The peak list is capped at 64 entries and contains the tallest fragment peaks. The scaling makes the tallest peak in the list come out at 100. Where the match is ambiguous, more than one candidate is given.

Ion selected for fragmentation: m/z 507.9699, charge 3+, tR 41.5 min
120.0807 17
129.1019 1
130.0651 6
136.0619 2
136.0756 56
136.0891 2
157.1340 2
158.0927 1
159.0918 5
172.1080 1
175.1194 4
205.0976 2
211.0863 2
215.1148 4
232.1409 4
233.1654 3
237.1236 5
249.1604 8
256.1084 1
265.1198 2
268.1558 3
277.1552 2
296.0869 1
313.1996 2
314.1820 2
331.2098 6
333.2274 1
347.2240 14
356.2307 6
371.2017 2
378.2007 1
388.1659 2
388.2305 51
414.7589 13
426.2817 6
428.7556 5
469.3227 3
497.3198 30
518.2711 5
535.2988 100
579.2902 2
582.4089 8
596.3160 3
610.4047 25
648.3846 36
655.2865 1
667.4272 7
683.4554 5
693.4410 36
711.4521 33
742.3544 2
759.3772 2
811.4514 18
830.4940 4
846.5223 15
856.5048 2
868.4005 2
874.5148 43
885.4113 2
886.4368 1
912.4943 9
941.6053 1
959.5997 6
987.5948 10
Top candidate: RGVIALTYIFGVGR
Probability correct: 0.99
Formula: C71H116N20O17
Monoisotopic mass: 1520.8827 Da
Error: +3.4 ppm
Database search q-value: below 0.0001
Order not shown by the fragments: R1-V3
Matched peaks: 175.12: y1, 232.14: y2, 331.21: y3, 388.23: y4, 535.30: y5, 268.16: y5++, 648.38: y6, 811.45: y7, 912.49: y8, 313.20: b3, 426.28: b4, 497.32: b5, 249.16: b5++, 610.40: b6, 711.45: b7, 356.23: b7++, 874.51: b8, 987.59: b9, 158.09: y1-NH3, 215.11: y2-NH3, 314.18: y3-NH3, 371.20: y4-NH3, 518.27: y5-NH3, 693.44: b7-H2O, 347.22: b7-H2O++, 856.50: b8-H2O, 428.76: b8-H2O++, 469.32: a5, 582.41: a6, 683.46: a7, 846.52: a8, 959.60: a9, 205.10: int(FG), 237.12: int(TY-CO), 265.12: int(TY), 277.16: int(YI), 378.20: int(LTY), 120.08: immonium F, 136.08: immonium Y

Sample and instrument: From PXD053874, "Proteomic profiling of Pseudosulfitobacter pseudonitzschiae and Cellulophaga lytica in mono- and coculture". The study's record names Cellulophaga lytica and Pseudosulfitobacter pseudonitzschiae. Conditions of this sample: material: cells from agar colonies; medium: RMAR agar (1.2% agar). Cleavage enzyme: trypsin. Fragment spectra were generated by HCD and measured on Orbitrap Exploris 480.